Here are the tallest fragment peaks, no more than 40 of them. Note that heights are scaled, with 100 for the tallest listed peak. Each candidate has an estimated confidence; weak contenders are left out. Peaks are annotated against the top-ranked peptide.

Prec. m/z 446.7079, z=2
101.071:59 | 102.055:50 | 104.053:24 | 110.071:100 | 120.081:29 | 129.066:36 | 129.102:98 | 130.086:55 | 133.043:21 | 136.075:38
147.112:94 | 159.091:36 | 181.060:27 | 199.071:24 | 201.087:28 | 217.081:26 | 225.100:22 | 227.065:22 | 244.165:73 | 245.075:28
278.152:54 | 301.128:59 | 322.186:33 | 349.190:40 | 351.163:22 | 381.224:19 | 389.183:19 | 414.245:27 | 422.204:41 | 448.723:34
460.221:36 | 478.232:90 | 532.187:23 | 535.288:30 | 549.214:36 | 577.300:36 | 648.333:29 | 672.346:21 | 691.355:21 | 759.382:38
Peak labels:
m/z 147.112: y1
m/z 278.152: y2
m/z 349.190: y3
m/z 478.232: y4
m/z 577.300: y5
m/z 648.333: y6
m/z 245.075: b2
m/z 129.102: y1-H2O
m/z 130.086: y1-NH3
m/z 460.221: y4-H2O
m/z 227.065: b2-H2O
m/z 102.055: a1
m/z 217.081: a2
m/z 104.053: imm. M
Interpretation: EDAVEAMK
Chance of being right: 99%
Modifications: none
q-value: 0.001
Neutral mass: 891.401 Da
Order not fixed by the main ion series: E1-D2

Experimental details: Digestion of the proteins employed trypsin. Data acquired on Orbitrap Fusion Lumos.